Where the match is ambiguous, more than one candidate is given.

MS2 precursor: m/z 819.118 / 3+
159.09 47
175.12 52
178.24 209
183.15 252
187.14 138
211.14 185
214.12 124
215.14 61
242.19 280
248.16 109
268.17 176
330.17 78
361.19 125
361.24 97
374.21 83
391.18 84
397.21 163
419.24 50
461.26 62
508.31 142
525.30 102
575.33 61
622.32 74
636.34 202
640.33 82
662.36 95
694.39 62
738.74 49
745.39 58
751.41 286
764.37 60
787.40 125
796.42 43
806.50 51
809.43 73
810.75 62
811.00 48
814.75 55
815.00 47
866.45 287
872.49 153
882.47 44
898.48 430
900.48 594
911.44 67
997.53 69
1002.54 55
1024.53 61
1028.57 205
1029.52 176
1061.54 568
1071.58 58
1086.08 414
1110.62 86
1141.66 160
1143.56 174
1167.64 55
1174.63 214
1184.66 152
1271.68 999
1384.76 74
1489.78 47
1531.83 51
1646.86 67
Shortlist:
- LK(carb)PGLEKDFLPLYFGWFLTK, 0.55
- (carb)-LKPGLEKDFLPLYFGWFLTK, 0.30
The fragments leave the site open.
Protein: 2',3'-cyclic-nucleotide 3'-phosphodiesterase (CNP, P09543)
Taxon: Homo sapiens
Fragment ions, taking the likeliest candidate:
159.09 47 imm(W)
175.12 52 ?
178.24 209 ?
183.15 252 int LP-CO
187.14 138 int LT-CO
211.14 185 int LP
214.12 124 ?
215.14 61 int LT
242.19 280 ?
248.16 109 y2
268.17 176 b2-NH3
330.17 78 ?
361.19 125 ?
361.24 97 y3
374.21 83 int PLY
391.18 84 int FGW
397.21 163 int PGLE
419.24 50 ?
461.26 62 ?
508.31 142 y4
525.30 102 int PGLEK
575.33 61 ?
622.32 74 ?
636.34 202 y10++
640.33 82 int PGLEKD
662.36 95 ?
694.39 62 y5
738.74 49 ?
745.39 58 ?
751.41 286 y6
764.37 60 int PLYFGW
787.40 125 ?
796.42 43 ?
806.50 51 ?
809.43 73 ?
810.75 62 ?
811.00 48 ?
814.75 55 ?
815.00 47 ?
866.45 287 ?
872.49 153 ?
882.47 44 ?
898.48 430 y7
900.48 594 ?
911.44 67 ?
997.53 69 ?
1002.54 55 ?
1024.53 61 ?
1028.57 205 ?
1029.52 176 ?
1061.54 568 y8
1071.58 58 b9
1086.08 414 y18++
1110.62 86 ?
1141.66 160 ?
1143.56 174 ?
1167.64 55 b10-NH3
1174.63 214 y9
1184.66 152 b10
1271.68 999 y10
1384.76 74 y11
1489.78 47 ?
1531.83 51 y12
1646.86 67 y13

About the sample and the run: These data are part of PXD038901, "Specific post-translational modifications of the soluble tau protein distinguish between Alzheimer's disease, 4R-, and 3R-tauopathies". Sample source (organism): Homo sapiens. Experimental condition: material: post mortem brain cortex. Cleavage enzyme: trypsin. For these measurements the instrument was Orbitrap Fusion Lumos and fragmentation was done by HCD.